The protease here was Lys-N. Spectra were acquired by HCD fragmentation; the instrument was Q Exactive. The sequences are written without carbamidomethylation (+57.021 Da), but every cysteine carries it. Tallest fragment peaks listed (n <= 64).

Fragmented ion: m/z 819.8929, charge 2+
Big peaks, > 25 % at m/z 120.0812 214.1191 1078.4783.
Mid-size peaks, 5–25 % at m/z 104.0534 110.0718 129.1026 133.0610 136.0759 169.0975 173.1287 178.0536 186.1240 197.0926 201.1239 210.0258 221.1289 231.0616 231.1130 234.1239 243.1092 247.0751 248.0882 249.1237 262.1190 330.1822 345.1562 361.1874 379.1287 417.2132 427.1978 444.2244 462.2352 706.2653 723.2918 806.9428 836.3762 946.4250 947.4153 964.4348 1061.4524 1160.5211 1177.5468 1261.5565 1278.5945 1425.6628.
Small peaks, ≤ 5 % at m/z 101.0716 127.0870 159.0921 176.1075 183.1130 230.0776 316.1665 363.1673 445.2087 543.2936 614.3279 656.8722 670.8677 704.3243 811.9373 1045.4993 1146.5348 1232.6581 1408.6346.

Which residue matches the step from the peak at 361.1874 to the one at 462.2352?
Gap 101.0478: threonine (T), residue mass 101.0477.

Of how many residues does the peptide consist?
Length: 14 residues.

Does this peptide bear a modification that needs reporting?
No, nothing to report.

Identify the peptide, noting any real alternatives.
VNFTVNQIRGMMDN, 99%

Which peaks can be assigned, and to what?
101.0716: immonium Q, 104.0534: immonium M, 120.0812: immonium F, 133.0610: y1, 173.1287: internal-TV-CO, 183.1130: internal-TV-H2O, 186.1240: a2, 197.0926: b2-NH3, 201.1239: internal-TV, 214.1191: b2, 221.1289: internal-FT-CO, 230.0776: y2-H2O, 231.0616: y2-NH3, 231.1130: internal-FT-H2O, 234.1239: internal-NF-CO, 243.1092: internal-NQ, 247.0751: internal-MD, 248.0882: y2, 249.1237: internal-FT, 262.1190: internal-NF, 345.1562: internal-NFT-H2O, 361.1874: b3, 363.1673: internal-NFT, 379.1287: y3, 444.2244: b4-H2O, 445.2087: b4-NH3, 462.2352: b4, 543.2936: b5-H2O, 704.3243: y12-H2O^2, 706.2653: y6-NH3, 723.2918: y6, 836.3762: y7, 946.4250: y8-H2O, 947.4153: y8-NH3, 964.4348: y8, 1061.4524: y9-NH3, 1078.4783: y9, 1160.5211: y10-NH3, 1177.5468: y10, 1261.5565: y11-NH3, 1278.5945: y11, 1408.6346: y12-NH3, 1425.6628: y12

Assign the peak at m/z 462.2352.
The ion b4 gives the peak at m/z 462.2352; it corresponds to the first 4 residues (VNFT), charge 1+.

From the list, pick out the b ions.
b2, b3 and b4.